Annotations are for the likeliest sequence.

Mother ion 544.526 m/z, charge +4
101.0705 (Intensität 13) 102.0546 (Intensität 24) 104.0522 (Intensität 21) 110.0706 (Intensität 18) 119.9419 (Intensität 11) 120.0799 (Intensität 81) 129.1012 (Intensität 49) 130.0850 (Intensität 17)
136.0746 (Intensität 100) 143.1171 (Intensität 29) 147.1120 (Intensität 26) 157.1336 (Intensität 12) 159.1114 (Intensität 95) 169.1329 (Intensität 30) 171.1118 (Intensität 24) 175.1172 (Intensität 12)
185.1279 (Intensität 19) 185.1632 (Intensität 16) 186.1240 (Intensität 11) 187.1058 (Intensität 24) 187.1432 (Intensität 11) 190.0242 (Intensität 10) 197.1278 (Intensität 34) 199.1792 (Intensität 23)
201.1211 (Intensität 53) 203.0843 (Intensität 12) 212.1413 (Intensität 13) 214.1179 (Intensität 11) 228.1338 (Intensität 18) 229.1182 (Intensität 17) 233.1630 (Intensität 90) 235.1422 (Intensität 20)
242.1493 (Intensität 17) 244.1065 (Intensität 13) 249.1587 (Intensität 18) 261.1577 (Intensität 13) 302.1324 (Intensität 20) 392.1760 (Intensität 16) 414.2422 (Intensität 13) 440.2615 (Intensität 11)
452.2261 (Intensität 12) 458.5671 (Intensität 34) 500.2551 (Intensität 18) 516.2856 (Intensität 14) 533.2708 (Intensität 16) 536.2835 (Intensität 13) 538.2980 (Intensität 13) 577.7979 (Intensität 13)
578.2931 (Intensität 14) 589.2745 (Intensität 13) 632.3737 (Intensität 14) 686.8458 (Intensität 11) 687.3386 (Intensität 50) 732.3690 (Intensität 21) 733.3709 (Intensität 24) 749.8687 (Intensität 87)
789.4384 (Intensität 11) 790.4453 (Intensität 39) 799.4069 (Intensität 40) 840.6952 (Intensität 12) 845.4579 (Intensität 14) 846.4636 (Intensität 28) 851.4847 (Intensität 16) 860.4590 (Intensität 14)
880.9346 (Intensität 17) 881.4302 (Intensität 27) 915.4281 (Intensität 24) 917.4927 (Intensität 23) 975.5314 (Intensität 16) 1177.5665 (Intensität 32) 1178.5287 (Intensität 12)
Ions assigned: 175.1172 = y1 +R, 538.2980 = y4 +IYS, 845.4579 = y7 +GHL, 577.7979 = y10++ +HAT, 749.8687 = y14++, 500.2551 = y14+++, 799.4069 = y15++ +V, 533.2708 = y15+++, 880.9346 = y16++ +Y, 187.1058 = b2 +SV, 302.1324 = b3 +D, 578.2931 = b5 +LY, 159.1114 = a2, 214.1179 = internal VGG, 392.1760 = internal DLY, 102.0546 = imm E, 110.0706 = imm H, 136.0746 = imm Y, 881.4302 = y16++ 13C
First choice: SVDLYVGGTEHATGHLIYSR
Match confidence: very likely, 90%
Next best: none
Modified residues: none; Elemental formula: C96H147N27O31; Calculated monoisotopic mass: 2174.0756 Da; Explained intensity: 33%; Organism: Bacteroides intestinalis; Precursor neutral mass: 2174.075 Da; Order not shown by the fragments: S1-V2, G7-E10, H11-T13, G14-L16, I17-S19

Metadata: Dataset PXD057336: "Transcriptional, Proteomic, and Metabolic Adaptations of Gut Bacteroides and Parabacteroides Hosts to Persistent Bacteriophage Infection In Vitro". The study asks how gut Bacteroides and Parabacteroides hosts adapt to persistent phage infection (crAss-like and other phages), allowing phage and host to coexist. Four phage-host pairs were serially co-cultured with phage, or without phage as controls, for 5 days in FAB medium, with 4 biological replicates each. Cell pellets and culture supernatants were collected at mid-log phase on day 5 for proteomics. Protein cleavage by trypsin. Fragmentation was carried out by HCD, with Orbitrap Exploris 480 as the instrument.